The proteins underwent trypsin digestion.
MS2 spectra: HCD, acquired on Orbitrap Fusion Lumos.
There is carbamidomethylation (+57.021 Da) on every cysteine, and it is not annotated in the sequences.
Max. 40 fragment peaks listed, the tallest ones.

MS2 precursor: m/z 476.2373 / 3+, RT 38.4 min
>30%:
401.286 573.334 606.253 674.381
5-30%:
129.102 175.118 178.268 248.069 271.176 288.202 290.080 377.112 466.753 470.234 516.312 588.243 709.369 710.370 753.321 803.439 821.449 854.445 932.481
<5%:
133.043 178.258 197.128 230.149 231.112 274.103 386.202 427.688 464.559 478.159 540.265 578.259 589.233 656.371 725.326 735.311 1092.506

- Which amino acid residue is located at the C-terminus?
  The residue is arginine (R).

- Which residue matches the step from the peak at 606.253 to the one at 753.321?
  Observed 147.068, residue mass 147.068, matched to phenylalanine (F).

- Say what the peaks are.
  133.043 = immonium C(cam) | 175.118 = y1 | 230.149 = b2 | 248.069 = int SC | 271.176 = y2-NH3 | 274.103 = int TGD | 288.202 = y2 | 290.080 = int CE | 377.112 = int SCE | 401.286 = y3 | 427.688 = b7++ | 470.234 = precursor-H2O+++ | 478.159 = int TSCE | 516.312 = y4 | 573.334 = y5 | 578.259 = a5 | 588.243 = b5-H2O | 589.233 = b5-NH3 | 606.253 = b5 | 656.371 = y6-H2O | 674.381 = y6 | 725.326 = a6 | 735.311 = b6-H2O | 753.321 = b6 | 803.439 = y7-H2O | 821.449 = y7 | 932.481 = y8-H2O | 1092.506 = y9-H2O

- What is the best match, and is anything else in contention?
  {"KTSCEFTGDILR": 0.99}

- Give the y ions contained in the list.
  y1, y2, y3, y4, y5, y6 and y7.